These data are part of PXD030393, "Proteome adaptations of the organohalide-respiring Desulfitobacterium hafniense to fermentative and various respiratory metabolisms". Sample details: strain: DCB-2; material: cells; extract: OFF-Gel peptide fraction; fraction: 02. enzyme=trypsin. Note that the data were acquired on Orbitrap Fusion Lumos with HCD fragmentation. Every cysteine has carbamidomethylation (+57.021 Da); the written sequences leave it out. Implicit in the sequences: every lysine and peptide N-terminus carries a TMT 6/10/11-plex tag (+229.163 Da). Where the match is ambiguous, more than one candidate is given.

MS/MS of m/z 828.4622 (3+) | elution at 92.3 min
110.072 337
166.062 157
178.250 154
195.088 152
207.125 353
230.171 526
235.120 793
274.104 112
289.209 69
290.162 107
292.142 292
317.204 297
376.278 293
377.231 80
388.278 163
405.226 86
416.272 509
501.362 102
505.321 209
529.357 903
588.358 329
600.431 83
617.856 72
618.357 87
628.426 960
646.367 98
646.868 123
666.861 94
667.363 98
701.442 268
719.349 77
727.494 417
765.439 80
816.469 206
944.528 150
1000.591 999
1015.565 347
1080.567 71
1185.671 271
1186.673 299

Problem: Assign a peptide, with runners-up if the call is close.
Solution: SVLVVTGDPHGIAQDIM(ox)EK
How sure: high

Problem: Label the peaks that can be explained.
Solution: 1000.591 = b8 | 628.426 = b4 | 529.357 = b3 | 235.120 = internal PH | 230.171 = intact tag | 416.272 = b2 | 727.494 = b5 | 207.125 = internal PH-CO | 1015.565 = y7-CH4SO | 110.072 = imm(H) | 588.358 = y3-CH4SO | 1186.673 = y9-CH4SO isotope | 317.204 = b1 | 376.278 = y1 | 292.142 = internal PHG | 1185.671 = y9-CH4SO | 701.442 = y4-CH4SO | 505.321 = y2 | 816.469 = y5-CH4SO | 388.278 = a2 | 195.088 = internal HG | 944.528 = y6-CH4SO | 646.868 = b11++ isotope | 274.104 = internal TGD | 501.362 = a3 | 646.367 = b11++ | 618.357 = b10++ isotope | 405.226 = internal PHGI | 600.431 = a4 | 765.439 = y4 | 617.856 = b10++ | 289.209 = a1